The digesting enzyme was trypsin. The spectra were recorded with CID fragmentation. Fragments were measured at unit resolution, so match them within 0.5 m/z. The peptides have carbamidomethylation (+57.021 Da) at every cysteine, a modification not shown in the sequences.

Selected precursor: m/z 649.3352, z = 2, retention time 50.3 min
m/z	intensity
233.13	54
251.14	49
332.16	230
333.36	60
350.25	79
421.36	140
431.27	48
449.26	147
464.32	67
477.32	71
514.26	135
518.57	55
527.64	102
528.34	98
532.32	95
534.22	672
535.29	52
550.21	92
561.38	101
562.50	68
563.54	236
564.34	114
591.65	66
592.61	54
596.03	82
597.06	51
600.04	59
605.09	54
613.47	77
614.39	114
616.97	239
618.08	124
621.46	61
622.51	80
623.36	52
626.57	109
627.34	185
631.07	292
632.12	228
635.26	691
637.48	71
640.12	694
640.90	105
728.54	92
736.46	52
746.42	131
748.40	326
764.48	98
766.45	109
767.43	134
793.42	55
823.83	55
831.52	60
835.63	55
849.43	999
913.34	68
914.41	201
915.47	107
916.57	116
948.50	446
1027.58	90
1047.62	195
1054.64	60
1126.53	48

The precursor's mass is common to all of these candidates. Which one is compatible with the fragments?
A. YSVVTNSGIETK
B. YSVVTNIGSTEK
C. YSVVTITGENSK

C, that is, YSVVTITGENSK. Count of matched b and y ions: 8 for A, 9 for B and 12 for C.

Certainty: firm, 99%
Matched peaks: 233.13: b2-H2O | 251.14: b2 | 332.16: b3-H2O | 350.25: b3 | 431.27: b4-H2O | 449.26: b4 | 477.32: y4 | 532.32: b5-H2O | 534.22: y5 | 535.29: y5+i | 550.21: b5 | 635.26: y6 | 640.12: prec-H2O²⁺ | 736.46: a7 | 746.42: b7-H2O | 748.40: y7 | 764.48: b7 | 793.42: a8 | 831.52: y8-H2O | 849.43: y8 | 948.50: y9 | 1047.62: y10